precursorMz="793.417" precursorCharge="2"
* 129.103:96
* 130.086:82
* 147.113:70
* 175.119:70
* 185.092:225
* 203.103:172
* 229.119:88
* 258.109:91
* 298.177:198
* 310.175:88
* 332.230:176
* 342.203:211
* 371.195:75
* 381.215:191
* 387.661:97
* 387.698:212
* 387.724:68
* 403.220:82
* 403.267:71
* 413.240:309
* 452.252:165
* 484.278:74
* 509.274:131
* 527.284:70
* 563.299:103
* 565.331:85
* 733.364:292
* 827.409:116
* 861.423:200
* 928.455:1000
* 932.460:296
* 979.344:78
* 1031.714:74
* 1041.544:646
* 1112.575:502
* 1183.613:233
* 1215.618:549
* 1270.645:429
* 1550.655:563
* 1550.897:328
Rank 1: TTLSAAITTYC[Carbamidomethyl]AK[Carbamidomethyl]K
Conf.: 90%
Alternatives: none
Elemental formula: C68H116N18O23S
Explained intensity: 50%
Backbone bonds with an ion: 11 of 13
Residues the ladder does not order: T9-Y10
Fragment matches:
* 129.103:96 [y1-H2O]
* 130.086:82 [y1-NH3]
* 147.113:70 [y1]
* 175.119:70 [n/a]
* 185.092:225 [b2-H2O]
* 203.103:172 [b2]
* 229.119:88 [n/a]
* 258.109:91 [n/a]
* 298.177:198 [b3-H2O]
* 310.175:88 [n/a]
* 332.230:176 [y2]
* 342.203:211 [n/a]
* 371.195:75 [n/a]
* 381.215:191 [n/a]
* 387.661:97 [n/a]
* 387.698:212 [n/a]
* 387.724:68 [n/a]
* 403.220:82 [b4]
* 403.267:71 [y3]
* 413.240:309 [n/a]
* 452.252:165 [n/a]
* 484.278:74 [n/a]
* 509.274:131 [n/a]
* 527.284:70 [b6-H2O]
* 563.299:103 [y4]
* 565.331:85 [n/a]
* 733.364:292 [n/a]
* 827.409:116 [y6]
* 861.423:200 [n/a]
* 928.455:1000 [y7]
* 932.460:296 [n/a]
* 979.344:78 [n/a]
* 1031.714:74 [n/a]
* 1041.544:646 [y8]
* 1112.575:502 [y9]
* 1183.613:233 [y10]
* 1215.618:549 [n/a]
* 1270.645:429 [y11]
* 1550.655:563 [n/a]
* 1550.897:328 [n/a]

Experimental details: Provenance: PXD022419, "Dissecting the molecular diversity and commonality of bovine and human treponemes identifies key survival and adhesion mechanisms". Conditions of this sample: organism: Treponema phagedenis; material: cell pellet. Protein cleavage by trypsin. The instrument was Q Exactive.